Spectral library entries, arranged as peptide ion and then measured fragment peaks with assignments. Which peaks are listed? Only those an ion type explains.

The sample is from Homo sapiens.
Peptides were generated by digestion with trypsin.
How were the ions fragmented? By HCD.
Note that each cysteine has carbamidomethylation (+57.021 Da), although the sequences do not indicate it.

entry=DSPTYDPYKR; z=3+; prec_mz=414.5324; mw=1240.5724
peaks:
Mz 136.076 Int 6 (immonium Y)
Mz 171.113 Int 6 (int. PT-CO)
Mz 175.072 Int 45 (a2)
Mz 175.119 Int 5 (y1)
Mz 185.056 Int 2 (b2-H2O)
Mz 199.108 Int 8 (int. PT)
Mz 203.067 Int 27 (b2)
Mz 282.169 Int 54 (y4²⁺)
Mz 339.685 Int 3 (y5²⁺)
Mz 347.179 Int 87 (y8³⁺)
Mz 408.530 Int 9 (precursor-H2O³⁺)
Mz 421.215 Int 9 (y6²⁺)
Mz 466.278 Int 3 (y3)
Mz 471.739 Int 28 (y7²⁺)
Mz 511.254 Int 7 (y8-H2O²⁺)
Mz 520.265 Int 100 (y8²⁺)
Mz 563.333 Int 22 (y4)
Mz 678.355 Int 11 (y5)
Mz 841.414 Int 11 (y6)
Mz 942.468 Int 3 (y7)
Mz 943.474 Int 3 (y7 iso1)
$$$$
Match confidence: 0.99